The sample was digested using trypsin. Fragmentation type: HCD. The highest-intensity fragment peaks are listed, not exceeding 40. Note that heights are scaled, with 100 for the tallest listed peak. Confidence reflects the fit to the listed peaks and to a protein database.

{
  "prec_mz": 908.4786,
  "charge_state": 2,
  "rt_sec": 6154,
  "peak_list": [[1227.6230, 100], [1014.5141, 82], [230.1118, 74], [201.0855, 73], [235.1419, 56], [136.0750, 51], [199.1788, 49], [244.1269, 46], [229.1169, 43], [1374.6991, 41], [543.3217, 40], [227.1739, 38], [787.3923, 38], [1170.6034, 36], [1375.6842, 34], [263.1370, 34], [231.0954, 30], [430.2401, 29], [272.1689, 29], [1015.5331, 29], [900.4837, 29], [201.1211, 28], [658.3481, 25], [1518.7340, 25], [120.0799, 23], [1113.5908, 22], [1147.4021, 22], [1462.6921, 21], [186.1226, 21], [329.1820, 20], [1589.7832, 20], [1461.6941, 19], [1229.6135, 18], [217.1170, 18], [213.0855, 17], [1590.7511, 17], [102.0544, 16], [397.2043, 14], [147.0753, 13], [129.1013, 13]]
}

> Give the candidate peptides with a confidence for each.
LLAGSFGGVNLEDISAPR
Match confidence: 0.90
Alternatives: none found

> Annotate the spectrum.
y12: 1227.6230
y9: 1014.5141
a2: 199.1788
internal-DI: 229.1169
y13: 1374.6991
y5: 543.3217
b2: 227.1739
y7: 787.3923
y11: 1170.6034
y4: 430.2401
y2: 272.1689
y8: 900.4837
internal-IS: 201.1211
y6: 658.3481
y15: 1518.7340
immonium F: 120.0799
y10: 1113.5908
internal-LAGS: 329.1820
y16: 1589.7832
immonium E: 102.0544

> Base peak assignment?
The peak at m/z 1227.6230 comes from y12, that is, the last 12 residues (GGVNLEDISAPR), charge 1+.

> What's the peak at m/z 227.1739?
It is b2 at m/z 227.1739: the first 2 residues (LL), charge 1+.

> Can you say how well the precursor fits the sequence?
Referenced to the computed m/z of 908.4836, the error is -5.5 ppm.